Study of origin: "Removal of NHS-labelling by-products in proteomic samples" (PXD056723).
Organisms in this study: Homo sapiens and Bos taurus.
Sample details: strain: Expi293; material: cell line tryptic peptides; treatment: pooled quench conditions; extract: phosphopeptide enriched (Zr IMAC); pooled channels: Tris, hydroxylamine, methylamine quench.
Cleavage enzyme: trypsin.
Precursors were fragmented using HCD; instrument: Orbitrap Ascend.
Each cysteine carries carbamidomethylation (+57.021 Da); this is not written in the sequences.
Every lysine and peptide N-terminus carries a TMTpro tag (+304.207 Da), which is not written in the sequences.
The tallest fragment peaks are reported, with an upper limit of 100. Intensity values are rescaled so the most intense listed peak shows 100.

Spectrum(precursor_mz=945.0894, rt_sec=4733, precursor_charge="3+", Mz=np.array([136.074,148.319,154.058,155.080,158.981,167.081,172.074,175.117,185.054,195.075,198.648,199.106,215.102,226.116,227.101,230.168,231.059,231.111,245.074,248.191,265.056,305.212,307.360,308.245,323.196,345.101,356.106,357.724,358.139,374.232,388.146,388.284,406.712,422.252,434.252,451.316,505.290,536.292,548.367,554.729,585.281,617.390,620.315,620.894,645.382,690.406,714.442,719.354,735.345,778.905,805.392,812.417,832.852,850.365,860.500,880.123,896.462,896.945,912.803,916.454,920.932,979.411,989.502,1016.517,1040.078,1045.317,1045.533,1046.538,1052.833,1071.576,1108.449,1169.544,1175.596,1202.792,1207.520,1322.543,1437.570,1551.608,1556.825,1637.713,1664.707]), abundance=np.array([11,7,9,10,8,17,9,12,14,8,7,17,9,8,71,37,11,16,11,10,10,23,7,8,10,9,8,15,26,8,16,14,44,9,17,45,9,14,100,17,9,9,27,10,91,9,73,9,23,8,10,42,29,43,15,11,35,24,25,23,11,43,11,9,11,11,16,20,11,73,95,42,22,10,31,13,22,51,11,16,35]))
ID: EADDDEEVDDNIPEMPS[Phospho]PK [firm]
Modified residues: phosphorylation on S17 | Calculated monoisotopic mass: 2832.2546 Da | Mass error: -2.9 ppm | Intensity explained: 59% | Cleavages seen: 15 of 18 | Observed mass: 2832.246 Da | Residues the ladder does not order: P13-M15, P16-S17
Fragment annotation:
199.11	internal PE-CO
215.10	internal VD
227.10	internal PE
231.06	internal DD
245.07	internal DE
265.06	internal PS[Phospho]
305.21	whole tag
345.10	internal DDN
357.72	y4-H3PO4++
358.14	internal PEM
406.71	y4++
434.25	b1
451.32	y1
505.29	b2
536.29	y7-H3PO4++
548.37	y2
585.28	y7++
617.39	y3-H3PO4
620.32	b3
714.44	y4-H3PO4
735.35	b4
812.42	y4
850.37	b5
979.41	b6
1071.58	y7-H3PO4
1108.45	b7
1169.54	y7
1207.52	b8
1322.54	b9
1437.57	b10
1551.61	b11
1664.71	b12